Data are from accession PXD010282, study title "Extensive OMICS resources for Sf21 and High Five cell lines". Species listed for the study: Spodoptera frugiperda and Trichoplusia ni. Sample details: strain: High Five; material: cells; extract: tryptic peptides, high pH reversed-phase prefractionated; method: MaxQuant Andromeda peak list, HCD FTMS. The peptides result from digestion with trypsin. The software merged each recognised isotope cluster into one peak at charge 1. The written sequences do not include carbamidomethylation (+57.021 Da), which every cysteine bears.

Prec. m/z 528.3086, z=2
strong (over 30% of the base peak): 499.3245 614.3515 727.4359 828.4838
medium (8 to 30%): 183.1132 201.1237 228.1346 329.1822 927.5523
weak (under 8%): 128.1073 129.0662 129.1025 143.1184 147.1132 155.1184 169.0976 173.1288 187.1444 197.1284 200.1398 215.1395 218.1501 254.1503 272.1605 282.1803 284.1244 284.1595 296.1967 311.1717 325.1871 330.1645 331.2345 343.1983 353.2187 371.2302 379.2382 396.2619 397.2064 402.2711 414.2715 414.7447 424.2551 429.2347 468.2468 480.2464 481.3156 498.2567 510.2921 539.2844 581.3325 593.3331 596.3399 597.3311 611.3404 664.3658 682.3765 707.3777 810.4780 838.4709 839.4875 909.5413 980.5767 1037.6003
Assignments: [(147.1132, "y1"), (218.1501, "y2"), (331.2345, "y3"), (402.2711, "y4"), (499.3245, "y5"), (614.3515, "y6"), (727.4359, "y7"), (828.4838, "y8"), (414.7447, "y8^2"), (927.5523, "y9"), (129.0662, "b2"), (228.1346, "b3"), (329.1822, "b4"), (838.4709, "b9"), (129.1025, "y1-18"), (201.1237, "y2-17"), (596.3399, "y6-18"), (597.3311, "y6-17"), (810.4780, "y8-18"), (909.5413, "y9-18"), (980.5767, "y10-18"), (311.1717, "b4-18"), (424.2551, "b5-18"), (539.2844, "b6-18"), (707.3777, "b8-18"), (200.1398, "a3"), (169.0976, "internal PA"), (187.1444, "internal TL-28"), (197.1284, "internal TL-18"), (215.1395, "internal TL"), (254.1503, "internal AVT-18"), (272.1605, "internal AVT"), (282.1803, "internal PAL"), (284.1244, "internal DPA"), (330.1645, "internal TLD"), (353.2187, "internal PALA"), (397.2064, "internal LDPA"), (429.2347, "internal VTLD")]
Peptide: GAVTLDPALAK 0.99
Mods: none; Theoretical neutral mass: 1054.6023 Da; Precursor mass error: +0.4 ppm; Share of listed intensity explained: 84%; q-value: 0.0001; From protein: Eukaryotic translation initiation factor 2D (LOC113502877, A0A7E5WI95); Residues: 453-463; Neutral mass: 1054.603 Da; Order not fixed by the main ion series: G1-A2